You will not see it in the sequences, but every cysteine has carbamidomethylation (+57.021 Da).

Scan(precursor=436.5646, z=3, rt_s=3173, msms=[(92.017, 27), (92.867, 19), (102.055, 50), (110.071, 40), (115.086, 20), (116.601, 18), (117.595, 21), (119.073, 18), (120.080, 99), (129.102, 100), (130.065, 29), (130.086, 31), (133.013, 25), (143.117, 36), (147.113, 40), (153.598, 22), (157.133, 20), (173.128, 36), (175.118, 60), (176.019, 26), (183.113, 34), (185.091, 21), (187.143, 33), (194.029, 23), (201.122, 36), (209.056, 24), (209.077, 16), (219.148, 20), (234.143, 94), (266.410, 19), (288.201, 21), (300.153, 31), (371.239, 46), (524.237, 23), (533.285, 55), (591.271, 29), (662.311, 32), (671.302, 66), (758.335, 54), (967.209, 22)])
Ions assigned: 102.06 [imm. E]; 120.08 [imm. F]; 129.10 [y1-H2O]; 130.09 [y1-NH3]; 147.11 [y1]; 201.12 [y4-NH3²⁺]; 234.14 [y2]; 300.15 [int. ALD]; 533.29 [y5]; 591.27 [b5]; 662.31 [b6]
Candidate sequences:
1. KFADEALDALSK (fairly confident, 90%)
Modified residues: none
Calculated monoisotopic mass: 1306.6769 Da
Backbone bonds with an ion: 5 of 11
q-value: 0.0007
Organism: Nitrospira moscoviensis
Measured neutral mass: 1306.672 Da

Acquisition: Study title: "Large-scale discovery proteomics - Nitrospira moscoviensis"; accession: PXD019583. The specimen is from Nitrospira moscoviensis. The sample: run type: fraction series; strain: M-1; genome: NZ_CP011801.1; material: cells; medium: NOB mineral salts medium with nitrite; setting: membrane bioreactor, steady state; extract: soluble protein fraction, high pH reversed-phase fractionated; fraction: high pH fraction 4. Digest: trypsin. Spectra from Q Exactive.